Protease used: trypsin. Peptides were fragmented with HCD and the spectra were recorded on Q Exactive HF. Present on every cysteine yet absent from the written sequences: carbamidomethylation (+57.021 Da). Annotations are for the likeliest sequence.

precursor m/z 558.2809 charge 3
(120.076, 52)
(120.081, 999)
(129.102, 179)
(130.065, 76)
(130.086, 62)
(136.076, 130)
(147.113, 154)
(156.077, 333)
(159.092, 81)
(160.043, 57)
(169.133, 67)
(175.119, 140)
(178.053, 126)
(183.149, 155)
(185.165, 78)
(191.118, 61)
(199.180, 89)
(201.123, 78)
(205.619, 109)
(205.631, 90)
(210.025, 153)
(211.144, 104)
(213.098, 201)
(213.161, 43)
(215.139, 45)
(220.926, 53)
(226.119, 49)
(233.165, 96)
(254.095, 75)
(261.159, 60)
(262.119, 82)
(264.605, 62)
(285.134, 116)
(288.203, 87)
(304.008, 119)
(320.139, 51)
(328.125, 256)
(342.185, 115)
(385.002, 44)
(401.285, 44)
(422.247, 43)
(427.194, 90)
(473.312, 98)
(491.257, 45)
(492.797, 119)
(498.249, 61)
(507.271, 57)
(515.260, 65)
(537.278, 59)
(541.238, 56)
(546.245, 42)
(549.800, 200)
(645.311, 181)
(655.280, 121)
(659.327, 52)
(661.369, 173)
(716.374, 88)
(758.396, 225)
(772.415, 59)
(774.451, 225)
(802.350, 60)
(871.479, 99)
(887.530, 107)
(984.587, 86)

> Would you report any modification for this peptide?
Modifications to report: none.

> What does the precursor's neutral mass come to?
1671.821 Da = 3 × (m/z − 1.00728).

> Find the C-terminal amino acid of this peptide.
Histidine, symbol H.

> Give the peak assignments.
y1 = 156.077, y2 = 213.098, y3 = 328.125, y4 = 427.194, y5 = 541.238, y6 = 655.280, y7 = 802.350, b4 = 498.249, b5 = 645.311, b6 = 758.396, b7 = 871.479, y5-H2O²⁺ = 262.119, int NFHF = 546.245, immonium F = 120.081

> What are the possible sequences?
{"VNFHFILFNNVDGH": 0.99}